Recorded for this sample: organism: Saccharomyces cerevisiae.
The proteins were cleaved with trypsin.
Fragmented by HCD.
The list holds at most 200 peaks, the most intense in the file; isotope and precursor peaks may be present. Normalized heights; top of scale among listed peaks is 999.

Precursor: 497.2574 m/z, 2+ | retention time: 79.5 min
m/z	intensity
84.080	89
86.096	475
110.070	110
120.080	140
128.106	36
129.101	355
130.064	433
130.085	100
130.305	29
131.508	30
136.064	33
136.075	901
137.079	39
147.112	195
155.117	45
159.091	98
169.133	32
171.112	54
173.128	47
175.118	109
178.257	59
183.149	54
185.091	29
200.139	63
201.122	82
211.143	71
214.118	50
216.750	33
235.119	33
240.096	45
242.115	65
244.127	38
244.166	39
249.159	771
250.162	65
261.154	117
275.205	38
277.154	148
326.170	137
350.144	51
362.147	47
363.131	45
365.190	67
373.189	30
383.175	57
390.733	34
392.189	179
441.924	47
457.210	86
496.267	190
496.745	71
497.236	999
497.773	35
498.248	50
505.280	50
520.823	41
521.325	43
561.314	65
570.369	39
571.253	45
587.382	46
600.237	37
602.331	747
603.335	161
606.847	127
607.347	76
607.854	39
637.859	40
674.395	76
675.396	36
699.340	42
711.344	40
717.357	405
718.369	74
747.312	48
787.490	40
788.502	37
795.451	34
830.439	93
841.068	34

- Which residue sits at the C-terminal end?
  Residue: lysine (K).

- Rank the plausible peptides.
  YLDPLMNK
Conf.: almost certain, 99%

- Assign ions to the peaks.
  y_1 (147.112); y_2 (261.154); y_4 (505.280); y_5 (602.331); y_6 (717.357); y_7 (830.439); b_2 (277.154); y_1-H2O (129.101); y_1-NH3 (130.085); y_2-NH3 (244.127); y_6-H2O (699.340); a_2 (249.159); int. PL-CO (183.149); int. PL (211.143); int. LDP (326.170); int. DPLM (457.210); immonium K-NH3 (84.080); immonium L/I (86.096); immonium Y (136.075); immonium Y 13C (137.079); a_2 13C (250.162); y_5 13C (603.335)
Apparently also in the isolation window: NIHPVIIIQALKK [z=3] - y_2 (275.205); b_3 (365.190); b_5 (561.314); y_5 (587.382); b_6 (674.395)